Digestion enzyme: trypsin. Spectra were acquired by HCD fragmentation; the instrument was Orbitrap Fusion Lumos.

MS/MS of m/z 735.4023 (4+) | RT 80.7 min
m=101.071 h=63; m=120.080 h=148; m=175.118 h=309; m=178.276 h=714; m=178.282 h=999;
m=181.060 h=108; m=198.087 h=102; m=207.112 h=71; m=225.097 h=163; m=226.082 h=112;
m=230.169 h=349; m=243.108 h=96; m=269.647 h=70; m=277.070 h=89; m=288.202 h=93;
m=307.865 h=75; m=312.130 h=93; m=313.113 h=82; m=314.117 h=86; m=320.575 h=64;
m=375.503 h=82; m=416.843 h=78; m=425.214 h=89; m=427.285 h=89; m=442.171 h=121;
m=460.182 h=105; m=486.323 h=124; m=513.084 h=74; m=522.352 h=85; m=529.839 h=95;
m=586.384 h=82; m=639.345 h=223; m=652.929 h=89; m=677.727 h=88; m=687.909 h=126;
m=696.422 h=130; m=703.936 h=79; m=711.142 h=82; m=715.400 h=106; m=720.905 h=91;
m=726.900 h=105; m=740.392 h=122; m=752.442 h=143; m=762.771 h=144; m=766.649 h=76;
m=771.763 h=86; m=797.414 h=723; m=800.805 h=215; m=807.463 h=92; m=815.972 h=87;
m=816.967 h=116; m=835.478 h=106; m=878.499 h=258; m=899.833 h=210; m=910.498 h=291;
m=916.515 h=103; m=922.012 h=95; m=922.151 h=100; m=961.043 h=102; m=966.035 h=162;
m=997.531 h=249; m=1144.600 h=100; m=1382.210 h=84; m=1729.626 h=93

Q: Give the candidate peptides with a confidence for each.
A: QNSFLSK(tmt)K(tmt)QQM(ox)FSIGTTLSYR (prob. 0.99)

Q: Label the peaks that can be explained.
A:
175.118 y1
425.214 y3
639.345 y5
740.392 y6
797.414 y7
910.498 y8
997.531 y9
1144.600 y10
243.108 b2
696.422 b8++
225.097 b2-H2O
226.082 b2-NH3
312.130 b3-H2O
313.113 b3-NH3
460.182 b4-NH3
687.909 b8-NH3++
815.972 b10-NH3++
101.071 a1
120.080 imm(F)
230.169 tag ion

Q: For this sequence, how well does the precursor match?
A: Against the calculated m/z of 735.4020, the error is +0.4 ppm.

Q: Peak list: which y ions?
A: y1, y3, y5, y6, y7, y8, y9 and y10.

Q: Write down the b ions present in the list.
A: b2 and b8.

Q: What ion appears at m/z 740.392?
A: Ion: y6. m/z: 740.392. Corresponds to the last 6 residues (TTLSYR), charge 1+.